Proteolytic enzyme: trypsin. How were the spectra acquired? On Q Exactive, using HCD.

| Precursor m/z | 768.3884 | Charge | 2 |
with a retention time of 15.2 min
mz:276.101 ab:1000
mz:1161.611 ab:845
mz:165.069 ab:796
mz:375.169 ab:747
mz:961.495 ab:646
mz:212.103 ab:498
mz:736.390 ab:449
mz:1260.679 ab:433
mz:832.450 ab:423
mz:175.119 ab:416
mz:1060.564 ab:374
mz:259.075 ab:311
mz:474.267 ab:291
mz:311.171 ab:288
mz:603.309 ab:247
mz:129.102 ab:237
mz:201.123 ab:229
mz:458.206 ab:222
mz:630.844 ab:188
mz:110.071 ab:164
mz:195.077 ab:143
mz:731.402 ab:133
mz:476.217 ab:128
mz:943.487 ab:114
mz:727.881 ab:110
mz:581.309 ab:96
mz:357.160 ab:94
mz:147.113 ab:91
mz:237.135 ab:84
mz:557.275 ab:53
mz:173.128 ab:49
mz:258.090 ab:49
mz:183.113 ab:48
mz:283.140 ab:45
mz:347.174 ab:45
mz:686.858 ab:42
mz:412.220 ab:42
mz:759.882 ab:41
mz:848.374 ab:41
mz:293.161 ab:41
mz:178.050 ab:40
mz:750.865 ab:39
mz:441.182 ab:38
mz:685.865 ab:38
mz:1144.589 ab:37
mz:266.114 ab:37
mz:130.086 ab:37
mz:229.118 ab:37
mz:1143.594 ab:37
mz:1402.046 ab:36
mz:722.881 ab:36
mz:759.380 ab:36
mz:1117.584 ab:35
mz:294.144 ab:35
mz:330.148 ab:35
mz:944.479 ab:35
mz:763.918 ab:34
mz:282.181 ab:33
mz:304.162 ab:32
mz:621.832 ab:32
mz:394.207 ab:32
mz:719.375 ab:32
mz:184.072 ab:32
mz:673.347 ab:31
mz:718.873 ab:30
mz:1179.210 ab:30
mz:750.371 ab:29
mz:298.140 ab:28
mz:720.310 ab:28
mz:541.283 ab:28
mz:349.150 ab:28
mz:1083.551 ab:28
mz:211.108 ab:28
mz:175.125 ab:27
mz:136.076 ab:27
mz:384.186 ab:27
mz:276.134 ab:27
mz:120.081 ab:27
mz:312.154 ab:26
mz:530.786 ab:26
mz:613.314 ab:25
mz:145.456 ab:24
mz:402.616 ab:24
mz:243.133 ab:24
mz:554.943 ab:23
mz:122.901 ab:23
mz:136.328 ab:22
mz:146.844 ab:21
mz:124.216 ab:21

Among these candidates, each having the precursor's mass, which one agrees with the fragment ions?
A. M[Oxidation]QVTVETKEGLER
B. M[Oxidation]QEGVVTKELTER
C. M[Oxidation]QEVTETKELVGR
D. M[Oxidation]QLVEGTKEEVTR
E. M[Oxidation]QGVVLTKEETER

Answer: A

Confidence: very high, 99%
Explained peaks:
ion	m/z
b2	276.101
y10	1161.611
b3	375.169
y8	961.495
b2-CH4SO	212.103
prec-CH4SO²⁺	736.390
y11	1260.679
y7	832.450
y1	175.119
y9	1060.564
b2-NH3	259.075
y4	474.267
b3-CH4SO	311.171
y5	603.309
int VT	201.123
b4-H2O	458.206
y11²⁺	630.844
y6	731.402
b4	476.217
y8-H2O	943.487
y10²⁺	581.309
b3-H2O	357.160
b5-H2O	557.275
int VT-CO	173.128
b2-H2O	258.090
int VT-H2O	183.113
a3	347.174
b4-CH4SO	412.220
prec-NH3²⁺	759.882
y12-H2O²⁺	685.865
y10-NH3	1144.589
int VE	229.118
y10-H2O	1143.594
prec-H2O²⁺	759.380
y2	304.162
y11-H2O²⁺	621.832
int VE-H2O	211.108
y9²⁺	530.786
int LE	243.133